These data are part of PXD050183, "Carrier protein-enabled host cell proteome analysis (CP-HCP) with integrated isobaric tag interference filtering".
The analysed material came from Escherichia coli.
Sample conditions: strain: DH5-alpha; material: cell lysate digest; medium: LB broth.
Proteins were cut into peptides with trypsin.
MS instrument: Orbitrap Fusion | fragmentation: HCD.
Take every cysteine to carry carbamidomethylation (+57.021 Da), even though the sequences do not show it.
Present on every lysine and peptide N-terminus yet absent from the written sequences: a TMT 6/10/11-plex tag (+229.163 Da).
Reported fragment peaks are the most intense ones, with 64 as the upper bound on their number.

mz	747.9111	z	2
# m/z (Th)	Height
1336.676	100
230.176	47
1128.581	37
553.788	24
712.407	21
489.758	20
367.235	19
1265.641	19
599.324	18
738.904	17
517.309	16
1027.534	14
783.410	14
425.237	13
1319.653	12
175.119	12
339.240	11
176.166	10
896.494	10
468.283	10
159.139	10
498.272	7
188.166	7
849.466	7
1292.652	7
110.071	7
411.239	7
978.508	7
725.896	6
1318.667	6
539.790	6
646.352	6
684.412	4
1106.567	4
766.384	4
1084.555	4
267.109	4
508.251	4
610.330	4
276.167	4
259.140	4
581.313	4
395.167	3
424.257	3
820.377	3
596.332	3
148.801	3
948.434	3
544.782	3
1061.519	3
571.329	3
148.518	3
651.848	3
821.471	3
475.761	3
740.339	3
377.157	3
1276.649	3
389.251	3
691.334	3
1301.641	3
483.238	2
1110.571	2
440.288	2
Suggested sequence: HTMIHEQITR
Confidence in the match: 0.99
Formula: C61[13C]4H108N19[15N]O18S
Mass error: +6.7 ppm
Explained intensity: 55%
Backbone bonds with an ion: 9 of 9
From protein: Citrate synthase (gltA, P0ABH7)
Location: 111-120
Protein's organism: Escherichia coli
Observed mass: 1493.808 Da
Ions assigned: 175.119 y1+ +R, 276.167 y2+ +T, 389.251 y3+ +I, 517.309 y4+ +Q, 646.352 y5+ +E, 783.410 y6+ +H, 896.494 y7+ +I, 1027.534 y8+ +M, 1128.581 y9+ +T, 367.235 b1+ +H, 468.283 b2+ +T, 599.324 b3+ +M, 712.407 b4+ +I, 849.466 b5+ +H, 425.237 b5++, 978.508 b6+ +E, 489.758 b6++, 1106.567 b7+ +Q, 553.788 b7++, 610.330 b8++ +I, 259.140 y2-NH3+, 766.384 y6-NH3+, 1110.571 y9-H2O+, 581.313 b3-H2O+, 544.782 b7-H2O++, 651.848 b9-H2O++, 339.240 a1+, 440.288 a2+, 571.329 a3+, 684.412 a4+, 821.471 a5+, 738.904 p-H2O++, 267.109 HE internal, 377.157 HEQ-H2O internal, 395.167 HEQ internal, 483.238 TMIH internal, 508.251 IHEQ internal, 110.071 H immonium